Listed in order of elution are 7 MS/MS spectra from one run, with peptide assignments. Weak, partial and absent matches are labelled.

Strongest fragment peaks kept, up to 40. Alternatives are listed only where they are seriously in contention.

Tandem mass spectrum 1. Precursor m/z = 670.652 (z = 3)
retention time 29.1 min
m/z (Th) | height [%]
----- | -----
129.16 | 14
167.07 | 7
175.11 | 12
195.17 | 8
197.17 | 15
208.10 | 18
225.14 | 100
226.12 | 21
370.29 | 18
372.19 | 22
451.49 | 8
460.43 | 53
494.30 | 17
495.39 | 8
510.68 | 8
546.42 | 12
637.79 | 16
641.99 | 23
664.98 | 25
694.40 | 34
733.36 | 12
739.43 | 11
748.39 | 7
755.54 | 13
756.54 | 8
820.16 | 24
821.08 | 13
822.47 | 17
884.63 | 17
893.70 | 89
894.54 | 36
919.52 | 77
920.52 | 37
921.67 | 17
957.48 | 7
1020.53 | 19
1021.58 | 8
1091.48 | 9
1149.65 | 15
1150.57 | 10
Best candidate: SHFECEKETPQSLAFTR
Confidence in the match: confident, 99%
Chemical formula: C87H132N24O29S
Calculated mass: 2008.9313 Da
Source protein: Tight junction protein 2 (Tjp2, Q9Z0U1)
Fragment assignments: {"175.11": "y1", "197.17": "a2", "208.10": "b2-NH3", "225.14": "b2", "372.19": "b3", "451.49": "y8-H2O++", "460.43": "y8++", "494.30": "y4", "510.68": "y9++", "546.42": "b9++", "641.99": "y16+++", "664.98": "parent-H2O+++", "694.40": "y6", "733.36": "b6", "755.54": "y13++", "820.16": "y14++", "822.47": "y7", "884.63": "y15-H2O++", "893.70": "y15++", "919.52": "y8", "920.52": "y8 M+1", "1020.53": "y9", "1021.58": "y9 M+1", "1091.48": "b9", "1149.65": "y10", "1150.57": "y10 M+1"}

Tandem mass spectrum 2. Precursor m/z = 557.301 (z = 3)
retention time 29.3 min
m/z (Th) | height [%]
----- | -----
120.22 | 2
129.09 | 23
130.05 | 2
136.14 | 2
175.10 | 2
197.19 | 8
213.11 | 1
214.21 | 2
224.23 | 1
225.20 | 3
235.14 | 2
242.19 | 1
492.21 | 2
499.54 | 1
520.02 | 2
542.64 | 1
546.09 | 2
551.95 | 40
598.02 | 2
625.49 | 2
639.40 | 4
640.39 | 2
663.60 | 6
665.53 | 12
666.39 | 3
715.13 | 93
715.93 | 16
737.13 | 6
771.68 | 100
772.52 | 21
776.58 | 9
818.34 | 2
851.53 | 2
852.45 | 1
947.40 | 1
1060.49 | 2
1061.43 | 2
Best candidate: KLEKNVSVM(+15.99)TMVFK
Confidence in the match: likely, 75%
Fragment assignments: {"129.09": "y1-H2O", "197.19": "y3++", "225.20": "b2-NH3", "639.40": "b11++", "715.13": "y12++", "771.68": "y13++"}

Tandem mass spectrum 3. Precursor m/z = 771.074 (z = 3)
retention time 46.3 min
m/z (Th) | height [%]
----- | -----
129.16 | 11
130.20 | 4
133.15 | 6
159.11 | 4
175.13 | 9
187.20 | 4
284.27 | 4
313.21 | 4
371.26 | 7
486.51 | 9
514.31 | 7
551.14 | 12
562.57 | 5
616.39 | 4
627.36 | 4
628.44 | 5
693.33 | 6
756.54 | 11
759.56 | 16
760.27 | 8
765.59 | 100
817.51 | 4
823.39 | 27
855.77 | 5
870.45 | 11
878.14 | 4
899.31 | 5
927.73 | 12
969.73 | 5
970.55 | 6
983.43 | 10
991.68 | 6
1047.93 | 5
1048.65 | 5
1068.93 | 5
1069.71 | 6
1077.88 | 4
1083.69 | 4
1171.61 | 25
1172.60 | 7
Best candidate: QALQGEREGLEETLRNLQAR
Confidence in the match: probable, 90%
Chemical formula: C95H163N33O34
Calculated mass: 2310.2040 Da
Source protein: Neurofilament light polypeptide (Nefl, P08551)
Fragment assignments: {"175.13": "y1", "313.21": "b3", "486.51": "y8++", "551.14": "y9++", "562.57": "y14+++", "627.36": "b6", "870.45": "y7", "1068.93": "b19++"}

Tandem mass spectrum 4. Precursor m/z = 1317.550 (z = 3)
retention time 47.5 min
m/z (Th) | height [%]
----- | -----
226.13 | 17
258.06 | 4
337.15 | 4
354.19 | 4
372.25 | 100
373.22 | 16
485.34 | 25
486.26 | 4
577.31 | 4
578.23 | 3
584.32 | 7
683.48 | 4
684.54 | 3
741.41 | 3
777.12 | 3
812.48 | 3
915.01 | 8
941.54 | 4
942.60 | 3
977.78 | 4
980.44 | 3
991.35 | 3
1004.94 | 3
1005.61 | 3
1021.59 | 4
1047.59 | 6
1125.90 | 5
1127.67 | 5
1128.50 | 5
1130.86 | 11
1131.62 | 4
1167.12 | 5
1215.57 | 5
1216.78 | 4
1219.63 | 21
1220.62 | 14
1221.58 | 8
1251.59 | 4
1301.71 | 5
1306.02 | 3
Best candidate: M(+15.99)APPPKEVEEDSEDEEMSEDEDDSSGEEEVVIPQK
Confidence in the match: likely, 65%
Also possible: MAPPPKEVEEDSEDEEM(+15.99)SEDEDDSSGEEEVVIPQK (unlikely, 25%)
Same sequence; the site is what is uncertain.
Source protein: Nucleolin (Ncl, P09405)
Fragment assignments for the leading candidate: {"354.19": "y3-H2O", "372.25": "y3", "373.22": "y3 M+1", "485.34": "y4", "486.26": "y4 M+1", "584.32": "y5", "683.48": "y6", "812.48": "y7", "915.01": "b16++", "941.54": "y8", "980.44": "b17++", "1127.67": "y10", "1301.71": "y12"}

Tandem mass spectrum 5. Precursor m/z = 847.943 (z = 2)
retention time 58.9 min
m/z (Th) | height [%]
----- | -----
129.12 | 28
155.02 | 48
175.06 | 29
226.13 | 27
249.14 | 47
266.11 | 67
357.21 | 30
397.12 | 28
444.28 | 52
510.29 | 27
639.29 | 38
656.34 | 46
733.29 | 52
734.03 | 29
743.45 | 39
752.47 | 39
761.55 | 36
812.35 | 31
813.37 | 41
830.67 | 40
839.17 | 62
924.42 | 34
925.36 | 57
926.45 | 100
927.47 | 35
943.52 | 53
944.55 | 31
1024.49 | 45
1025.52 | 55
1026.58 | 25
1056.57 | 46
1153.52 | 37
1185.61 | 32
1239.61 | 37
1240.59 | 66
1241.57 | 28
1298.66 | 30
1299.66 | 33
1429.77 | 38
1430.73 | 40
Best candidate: HQMLEISLSPDSPLK
Confidence in the match: confident, 99%
Chemical formula: C74H123N19O24S
Calculated mass: 1693.8709 Da
Source protein: NFATC2-interacting protein (Nfatc2ip, O09130)
Fragment assignments: {"129.12": "y1-H2O", "249.14": "b2-NH3", "266.11": "b2", "357.21": "y3", "397.12": "b3", "444.28": "y4", "510.29": "b4", "639.29": "b5", "656.34": "y6", "743.45": "y7", "752.47": "b6", "839.17": "parent-H2O++", "943.52": "y9", "944.55": "y9 M+1", "1056.57": "y10", "1185.61": "y11", "1298.66": "y12", "1429.77": "y13", "1430.73": "y13 M+1"}

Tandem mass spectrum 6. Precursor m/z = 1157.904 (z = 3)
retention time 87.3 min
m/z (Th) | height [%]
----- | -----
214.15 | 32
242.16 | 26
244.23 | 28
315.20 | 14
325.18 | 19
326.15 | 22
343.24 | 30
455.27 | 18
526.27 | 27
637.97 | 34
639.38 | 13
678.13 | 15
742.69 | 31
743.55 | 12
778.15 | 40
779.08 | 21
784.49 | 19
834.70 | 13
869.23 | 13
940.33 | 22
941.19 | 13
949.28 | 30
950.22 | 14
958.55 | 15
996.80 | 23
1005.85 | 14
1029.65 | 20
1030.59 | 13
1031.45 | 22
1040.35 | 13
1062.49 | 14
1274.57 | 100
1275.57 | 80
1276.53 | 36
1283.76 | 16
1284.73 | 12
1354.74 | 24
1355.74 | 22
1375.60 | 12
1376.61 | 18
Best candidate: QITPPTAELHLVAPDLEALSTPDSCEENNAAPK
Confidence in the match: probable, 90%
Chemical formula: C149H239N39O54S
Calculated mass: 3470.6875 Da
Fragment assignments: {"214.15": "a2", "242.16": "b2", "244.23": "y2", "315.20": "y3", "325.18": "b3-H2O", "326.15": "b3-NH3", "343.24": "b3", "637.97": "y12++", "949.28": "b18++", "996.80": "b19-H2O++", "1005.85": "b19++ or y29-H2O+++", "1062.49": "y10", "1274.57": "y12", "1275.57": "y12 M+1", "1283.76": "b12-NH3", "1284.73": "b12-NH3 M+1", "1354.74": "b13-NH3", "1355.74": "b13-NH3 M+1", "1375.60": "y13"}

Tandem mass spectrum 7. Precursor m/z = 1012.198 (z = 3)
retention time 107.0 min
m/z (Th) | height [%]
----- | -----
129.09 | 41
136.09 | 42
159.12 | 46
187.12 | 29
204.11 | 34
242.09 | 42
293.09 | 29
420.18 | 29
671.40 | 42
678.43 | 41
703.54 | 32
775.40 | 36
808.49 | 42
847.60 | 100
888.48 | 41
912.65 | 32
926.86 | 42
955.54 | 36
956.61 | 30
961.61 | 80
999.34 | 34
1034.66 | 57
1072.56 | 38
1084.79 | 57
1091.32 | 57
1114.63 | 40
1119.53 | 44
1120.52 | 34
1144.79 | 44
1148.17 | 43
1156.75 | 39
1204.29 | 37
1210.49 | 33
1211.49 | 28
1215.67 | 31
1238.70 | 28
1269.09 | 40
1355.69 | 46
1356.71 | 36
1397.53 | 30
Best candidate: LQAGEELLLCLGTPGAIPDLEDDPSRLAK
Confidence in the match: probable, 90%
Chemical formula: C132H220N34O45S
Calculated mass: 3033.5693 Da
Fragment assignments: {"129.09": "y1-H2O", "242.09": "b2", "671.40": "y6", "678.43": "y12++", "847.60": "y16++", "926.86": "y18++", "1034.66": "y20++", "1091.32": "y21++", "1204.29": "y23++", "1269.09": "y24++", "1355.69": "y12", "1356.71": "y12 M+1", "1397.53": "y27++"}

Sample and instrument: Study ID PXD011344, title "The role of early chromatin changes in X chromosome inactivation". Taxon: Mus musculus. The sample was digested using trypsin. The mass spectrometer used was Orbitrap Fusion, with HCD as the fragmentation method. MS2 resolution: low (0.5 m/z tolerance).